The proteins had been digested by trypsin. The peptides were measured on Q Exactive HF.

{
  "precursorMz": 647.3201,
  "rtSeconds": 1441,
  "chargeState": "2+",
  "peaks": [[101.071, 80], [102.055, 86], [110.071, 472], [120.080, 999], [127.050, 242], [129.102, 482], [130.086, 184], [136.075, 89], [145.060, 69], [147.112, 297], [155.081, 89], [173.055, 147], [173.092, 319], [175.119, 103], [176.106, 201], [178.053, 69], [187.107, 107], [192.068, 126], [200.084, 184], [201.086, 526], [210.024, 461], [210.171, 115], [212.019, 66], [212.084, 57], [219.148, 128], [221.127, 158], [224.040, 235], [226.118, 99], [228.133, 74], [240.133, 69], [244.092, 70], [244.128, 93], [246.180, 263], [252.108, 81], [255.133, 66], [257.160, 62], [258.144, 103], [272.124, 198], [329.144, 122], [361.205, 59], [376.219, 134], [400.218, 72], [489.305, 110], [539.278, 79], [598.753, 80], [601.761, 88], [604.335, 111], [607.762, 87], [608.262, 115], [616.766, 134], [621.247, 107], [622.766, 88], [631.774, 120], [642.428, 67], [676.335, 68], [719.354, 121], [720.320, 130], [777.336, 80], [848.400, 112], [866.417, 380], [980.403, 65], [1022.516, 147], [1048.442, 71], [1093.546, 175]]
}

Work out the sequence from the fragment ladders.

Precursor neutral mass is 1292.626 Da (m/z 647.3201, charge state 2+).

Here is the y series, read from the C-terminus and starting from water plus a proton (19.018):
y1 147.112: +128.094 = K
y2 246.180: +99.068 = V
y3 361.205: +115.025 = D
y4 489.305: +128.100 = K
y5 604.335: +115.030 = D
y6 719.354: +115.019 = D
y7 866.417: +147.063 = F
y? 1022.516: +156.099 = a gap (could be R, or G + V, in either order)
y? 1093.546: +71.030 = A
Interval from the last y ion to the full peptide (MH+): 200.09 = a gap (could be A + E, in either order)

Reading from the N-terminal end, the b series starts at a proton (1.007):
b2 201.086: +200.079 = a gap (could be A + E, or C + P, in either order)
b3 272.124: +71.038 = A
b4 329.144: +57.020 = G
b? 1048.442: +719.298 = an unresolved gap
Final b -> MH+ less water: 227.18 = a gap (could be K + V, in either order)

b 329.144 plus y 866.417 differs from the neutral mass plus two protons by 99.08 = V

These steps get as far as [200.079 Da]AGVFDDKDVK, leaving the gaps open.

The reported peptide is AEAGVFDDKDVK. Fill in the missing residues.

200.079: AE, 200.080 by calculation
Peptide mass: 1292.625 Da (calculated).

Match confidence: high
What each peak is: 102.06 Imm-E, 120.08 Imm-F, 129.10 y1-H2O, 130.09 y1-NH3, 147.11 y1, 173.09 a2, 201.09 b2, 228.13 int(AGV), 244.13 a3, 246.18 y2, 272.12 b3, 329.14 b4, 361.21 y3, 489.31 y4, 604.34 y5, 719.35 y6, 848.40 y7-H2O, 866.42 y7, 1022.52 y9, 1048.44 b10, 1093.55 y10